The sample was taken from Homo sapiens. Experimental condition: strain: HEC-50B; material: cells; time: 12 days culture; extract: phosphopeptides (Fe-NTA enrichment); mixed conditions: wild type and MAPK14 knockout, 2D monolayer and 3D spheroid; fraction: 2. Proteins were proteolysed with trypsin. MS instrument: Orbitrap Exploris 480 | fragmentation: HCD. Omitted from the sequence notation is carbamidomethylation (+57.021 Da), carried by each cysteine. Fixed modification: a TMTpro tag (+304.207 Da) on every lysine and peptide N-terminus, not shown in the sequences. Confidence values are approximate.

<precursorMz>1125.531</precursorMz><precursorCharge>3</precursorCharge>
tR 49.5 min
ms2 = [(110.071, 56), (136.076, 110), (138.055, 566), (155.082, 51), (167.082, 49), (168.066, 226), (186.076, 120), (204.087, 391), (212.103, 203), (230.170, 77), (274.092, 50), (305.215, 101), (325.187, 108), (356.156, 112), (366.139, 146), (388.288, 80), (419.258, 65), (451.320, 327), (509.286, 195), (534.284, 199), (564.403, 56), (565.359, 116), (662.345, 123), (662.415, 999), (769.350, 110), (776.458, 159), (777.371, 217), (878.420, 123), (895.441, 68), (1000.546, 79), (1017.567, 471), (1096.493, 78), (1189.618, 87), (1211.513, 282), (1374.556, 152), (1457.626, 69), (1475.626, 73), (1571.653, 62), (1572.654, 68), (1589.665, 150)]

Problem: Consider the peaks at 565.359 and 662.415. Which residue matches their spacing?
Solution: Measured gap 97.056 versus residue mass 97.053: a match to proline (P).

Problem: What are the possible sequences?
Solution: {"NDQDTW[+31.9898]DYTNPNLSGQGDPGSNPNK": 0.90}

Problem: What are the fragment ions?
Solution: 136.076 -> imm Y, 155.082 -> int(PG), 212.103 -> int(NP), 305.215 -> tag ion, 325.187 -> int(PNL), 356.156 -> int(PGSN), 419.258 -> b1, 451.320 -> y1, 509.286 -> y7 2+, 534.284 -> b2, 565.359 -> y2, 662.345 -> b3, 662.415 -> y3, 776.458 -> y4, 777.371 -> b4, 878.420 -> b5, 1000.546 -> y7-NH3, 1017.567 -> y7, 1096.493 -> b6, 1189.618 -> y9, 1211.513 -> b7, 1457.626 -> b9-H2O, 1475.626 -> b9, 1571.653 -> b10-H2O, 1572.654 -> b10-NH3, 1589.665 -> b10

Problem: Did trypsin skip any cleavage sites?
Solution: No, none.

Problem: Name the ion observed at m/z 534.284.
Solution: The peak at m/z 534.284 comes from b2, that is, the first 2 residues (ND), charge 1+.

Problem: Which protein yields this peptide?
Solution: Heterogeneous nuclear ribonucleoprotein L (HNRNPL, P14866), residues 278 to 302.

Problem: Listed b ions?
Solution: b1, b2, b3, b4, b5, b6, b7, b9 and b10.